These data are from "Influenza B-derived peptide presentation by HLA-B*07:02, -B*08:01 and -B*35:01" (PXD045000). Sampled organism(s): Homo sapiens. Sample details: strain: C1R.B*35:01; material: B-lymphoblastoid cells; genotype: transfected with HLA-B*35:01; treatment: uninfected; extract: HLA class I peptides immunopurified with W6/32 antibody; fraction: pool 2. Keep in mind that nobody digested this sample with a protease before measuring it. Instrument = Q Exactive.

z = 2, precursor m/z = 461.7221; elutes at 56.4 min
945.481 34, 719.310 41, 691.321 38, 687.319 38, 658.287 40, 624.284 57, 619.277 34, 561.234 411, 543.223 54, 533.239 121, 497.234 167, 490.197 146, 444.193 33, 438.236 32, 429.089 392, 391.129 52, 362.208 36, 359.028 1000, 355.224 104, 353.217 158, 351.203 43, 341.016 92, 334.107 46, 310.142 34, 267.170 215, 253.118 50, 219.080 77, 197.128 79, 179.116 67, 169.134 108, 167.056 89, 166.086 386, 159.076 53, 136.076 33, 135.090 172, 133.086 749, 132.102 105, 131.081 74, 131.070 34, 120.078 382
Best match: M(+15.99)ADGVAPVF
Probability: 99%
PTMs: oxidation on M1
Calculated mass: 921.4266 Da
Precursor error: +3.3 ppm
Intensity explained: 26%
Backbone bonds with an ion: 7 of 8
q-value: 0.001
Protein's organism: Homo sapiens
Observed mass: 921.430 Da
Order not fixed by the main ion series: M1-A2
Labelled peaks: y1 at 166.086; b2 at 219.080; b3 at 334.107; y3 at 362.208; b4 at 391.129; b5 at 490.197; b6-64 at 497.234; a6 at 533.239; b6-18 at 543.223; b6 at 561.234; b7 at 658.287